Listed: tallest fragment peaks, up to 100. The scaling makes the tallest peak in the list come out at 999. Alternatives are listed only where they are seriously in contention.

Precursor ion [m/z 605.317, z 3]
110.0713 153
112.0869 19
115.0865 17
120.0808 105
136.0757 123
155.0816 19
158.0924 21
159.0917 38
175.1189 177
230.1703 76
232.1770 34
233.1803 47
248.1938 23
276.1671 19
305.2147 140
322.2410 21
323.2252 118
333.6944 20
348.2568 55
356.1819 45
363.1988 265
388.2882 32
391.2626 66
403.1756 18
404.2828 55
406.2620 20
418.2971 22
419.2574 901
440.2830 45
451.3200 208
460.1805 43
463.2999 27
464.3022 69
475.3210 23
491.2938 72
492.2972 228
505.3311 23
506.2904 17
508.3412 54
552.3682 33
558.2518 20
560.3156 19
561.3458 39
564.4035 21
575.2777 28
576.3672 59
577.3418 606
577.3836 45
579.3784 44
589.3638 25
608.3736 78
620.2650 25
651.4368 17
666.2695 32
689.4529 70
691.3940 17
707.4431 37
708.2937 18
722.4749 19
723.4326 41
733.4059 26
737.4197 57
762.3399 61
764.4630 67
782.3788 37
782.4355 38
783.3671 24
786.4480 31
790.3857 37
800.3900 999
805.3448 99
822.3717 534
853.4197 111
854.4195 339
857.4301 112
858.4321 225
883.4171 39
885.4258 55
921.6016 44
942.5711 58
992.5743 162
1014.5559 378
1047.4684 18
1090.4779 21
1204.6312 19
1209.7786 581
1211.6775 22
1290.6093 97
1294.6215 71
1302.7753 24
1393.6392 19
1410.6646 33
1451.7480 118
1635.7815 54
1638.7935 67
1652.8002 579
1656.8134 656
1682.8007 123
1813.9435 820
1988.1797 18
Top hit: (+304.21)-VGFVGLDPGAPDSTR plus a sodium ion in place of a proton (+21.982 Da), site not determined (highly likely, 90%)
Precursor neutral mass: 1812.929 Da
Peak annotations: y(1) 175.1189, y(2) 276.1671, y(3) 363.1988, y(5) 575.2777, y(8) 800.3900, y(14) 1410.6646, b(1) 404.2828, b(3) 608.3736, b(4) 707.4431, b(5) 764.4630, b(7) 1014.5559, b(12) 1451.7480, y(1)-NH3 158.0924, y(5)-NH3 558.2518, y(8)-H2O 782.3788, y(8)-NH3 783.3671, y(11)-NH3 1090.4779, y(14)-NH3 1393.6392, prec 1813.9435, Imm-R-NH3 112.0869, Imm-F 120.0808, cleaved tag 305.2147

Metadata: Biological source: Rattus norvegicus. Sample details: material: hippocampus; time: aged (70 weeks old at start); tmt mix: ethanol gavage and water gavage rats; fraction: 4. The proteins underwent trypsin digestion. These spectra were measured on Q Exactive HF.